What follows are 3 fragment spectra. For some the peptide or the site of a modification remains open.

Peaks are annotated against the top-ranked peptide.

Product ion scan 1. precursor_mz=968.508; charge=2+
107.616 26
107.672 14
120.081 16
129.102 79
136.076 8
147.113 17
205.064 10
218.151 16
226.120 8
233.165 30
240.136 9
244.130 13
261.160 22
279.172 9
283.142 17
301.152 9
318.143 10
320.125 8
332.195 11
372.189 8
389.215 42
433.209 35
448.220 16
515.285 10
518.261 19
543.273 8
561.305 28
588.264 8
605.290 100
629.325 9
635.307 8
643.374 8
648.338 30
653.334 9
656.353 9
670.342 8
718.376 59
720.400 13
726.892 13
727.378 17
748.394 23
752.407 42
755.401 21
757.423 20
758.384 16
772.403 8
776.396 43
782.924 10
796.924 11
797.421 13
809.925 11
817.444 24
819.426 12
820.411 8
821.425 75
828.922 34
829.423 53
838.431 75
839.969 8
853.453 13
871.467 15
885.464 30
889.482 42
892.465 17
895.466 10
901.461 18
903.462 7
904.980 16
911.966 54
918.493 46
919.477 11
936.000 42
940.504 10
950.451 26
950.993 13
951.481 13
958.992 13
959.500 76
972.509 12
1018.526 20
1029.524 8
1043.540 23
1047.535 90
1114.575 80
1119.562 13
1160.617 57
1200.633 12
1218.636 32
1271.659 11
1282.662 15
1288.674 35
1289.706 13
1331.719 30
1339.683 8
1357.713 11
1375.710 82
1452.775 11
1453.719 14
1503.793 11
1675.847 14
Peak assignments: 147.113 y1 +K, 218.151 y2 +A, 332.195 y3 +N, 389.215 y4 +G, 518.261 y5 +E, 605.290 y6 +S, 718.376 y7 +I, 817.444 y8 +V, 918.493 y9 +T, 1047.535 y10 +E, 1160.617 y11 +I, 1288.674 y12 +Q, 1375.710 y13 +S, 1503.793 y14 +K, 752.407 y14^2, 809.925 y15^2 +D, 1675.847 y16 +G, 838.431 y16^2, 911.966 y17^2 +F, 261.160 b2 +IF, 433.209 b4 +GD, 561.305 b5 +K, 648.338 b6 +S, 776.396 b7 +Q, 889.482 b8 +I, 1018.526 b9 +E, 1119.562 b10 +T, 1218.636 b11 +V, 1331.719 b12 +I, 129.102 y1-H2O, 372.189 y4-NH3, 588.264 y6-NH3, 901.461 y9-NH3, 1029.524 y10-H2O, 1271.659 y12-NH3, 1357.713 y13-H2O, 829.423 y16-H2O^2, 903.462 y17-NH3^2, 758.384 b7-H2O, 871.467 b8-H2O, 1200.633 b11-H2O, 233.165 a2, 959.500 precursor-H2O^2, 244.130 internal DK, 301.152 internal GDK, 320.125 internal FGD, 448.220 internal FGDK, 120.081 imm F
Call: IFGDKSQIETVISEGNAK, 99%

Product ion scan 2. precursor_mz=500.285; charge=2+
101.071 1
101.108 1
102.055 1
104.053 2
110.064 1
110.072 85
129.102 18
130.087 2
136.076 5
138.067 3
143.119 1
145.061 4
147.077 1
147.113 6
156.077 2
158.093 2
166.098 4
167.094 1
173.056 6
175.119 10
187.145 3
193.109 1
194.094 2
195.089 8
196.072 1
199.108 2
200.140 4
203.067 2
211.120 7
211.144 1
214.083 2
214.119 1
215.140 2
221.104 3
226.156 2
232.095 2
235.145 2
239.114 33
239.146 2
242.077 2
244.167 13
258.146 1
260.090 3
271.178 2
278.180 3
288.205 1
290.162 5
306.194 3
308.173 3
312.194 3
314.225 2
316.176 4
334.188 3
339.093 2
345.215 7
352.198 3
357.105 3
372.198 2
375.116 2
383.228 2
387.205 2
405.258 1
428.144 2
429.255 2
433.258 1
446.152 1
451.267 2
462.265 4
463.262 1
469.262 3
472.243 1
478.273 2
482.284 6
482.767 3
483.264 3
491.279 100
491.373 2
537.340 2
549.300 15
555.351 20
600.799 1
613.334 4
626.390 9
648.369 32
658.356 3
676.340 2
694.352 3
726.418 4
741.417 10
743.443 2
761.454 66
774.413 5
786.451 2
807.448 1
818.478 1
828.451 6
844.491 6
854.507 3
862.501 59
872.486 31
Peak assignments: 175.119 y1 +R, 288.205 y2 +L, 462.265 y4 +SS, 549.300 y5 +S, 648.369 y6 +V, 761.454 y7 +I, 862.501 y8 +T, 239.114 b2 +HT, 352.198 b3 +I, 451.267 b4 +V, 158.093 y1-NH3, 271.178 y2-NH3, 316.176 y6-NH3^2, 743.443 y7-H2O, 844.491 y8-H2O, 221.104 b2-H2O, 334.188 b3-H2O, 433.258 b4-H2O, 694.352 b7-H2O, 211.120 a2, 491.279 precursor-H2O^2, 187.145 internal TI-CO, 215.140 internal TI, 110.072 imm H
Call: HTIVSSSLR, 50%; or HTIVSSSIR, 50%
The I/L forms fit the peaks equally well.

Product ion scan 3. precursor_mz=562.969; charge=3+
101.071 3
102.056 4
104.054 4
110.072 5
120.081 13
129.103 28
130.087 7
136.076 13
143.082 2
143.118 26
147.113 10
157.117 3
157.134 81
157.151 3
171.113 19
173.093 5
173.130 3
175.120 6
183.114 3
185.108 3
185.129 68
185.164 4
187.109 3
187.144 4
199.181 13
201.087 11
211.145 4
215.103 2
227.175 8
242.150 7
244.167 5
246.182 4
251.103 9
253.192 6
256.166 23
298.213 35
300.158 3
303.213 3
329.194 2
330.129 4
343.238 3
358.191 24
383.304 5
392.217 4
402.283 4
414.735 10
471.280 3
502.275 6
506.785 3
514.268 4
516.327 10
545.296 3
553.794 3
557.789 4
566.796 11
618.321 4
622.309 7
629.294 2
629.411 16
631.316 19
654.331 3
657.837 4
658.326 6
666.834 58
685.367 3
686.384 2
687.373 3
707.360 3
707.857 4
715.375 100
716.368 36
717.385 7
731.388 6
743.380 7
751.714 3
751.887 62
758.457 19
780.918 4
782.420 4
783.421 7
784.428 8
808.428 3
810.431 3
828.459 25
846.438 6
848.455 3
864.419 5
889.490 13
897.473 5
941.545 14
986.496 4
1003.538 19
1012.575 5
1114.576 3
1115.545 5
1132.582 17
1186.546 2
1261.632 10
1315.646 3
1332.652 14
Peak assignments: 147.113 y1 +K, 246.182 y2 +V, 402.283 y3 +R, 516.327 y4 +N, 629.411 y5 +L, 758.457 y6 +E, 889.490 y7 +M, 1003.538 y8 +N, 502.275 y8^2, 1132.582 y9 +E, 566.796 y9^2, 1261.632 y10 +E, 631.316 y10^2, 1332.652 y11 +A, 666.834 y11^2, 716.368 y12^2 +V, 751.887 y13^2 +A, 808.428 y14^2 +L, 185.129 b2 +AL, 256.166 b3 +A, 129.103 y1-H2O, 130.087 y1-NH3, 1114.576 y9-H2O, 1115.545 y9-NH3, 557.789 y9-H2O^2, 622.309 y10-H2O^2, 1315.646 y11-NH3, 658.326 y11-NH3^2, 707.360 y12-H2O^2, 707.857 y12-NH3^2, 743.380 y13-NH3^2, 157.134 a2, 143.118 internal AV-CO, 171.113 internal AV, 173.093 internal AE-CO, 201.087 internal AE, 242.150 internal AVA, 300.158 internal VAE, 330.129 internal AEE, 102.056 imm E, 104.054 imm M
Call: ALAVAEENMELNRVK, 99%

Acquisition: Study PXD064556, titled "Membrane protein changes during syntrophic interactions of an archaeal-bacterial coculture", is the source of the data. The study's record names Nitratidesulfovibrio vulgaris str. Hildenborough and Methanococcus maripaludis S2. The sample: treatment: monoculture; material: whole cells; medium: CCMA medium, anaerobic, 37 °C; time: stationary phase. Cleavage enzyme: trypsin. MS instrument: Orbitrap Exploris 480 | fragmentation: HCD.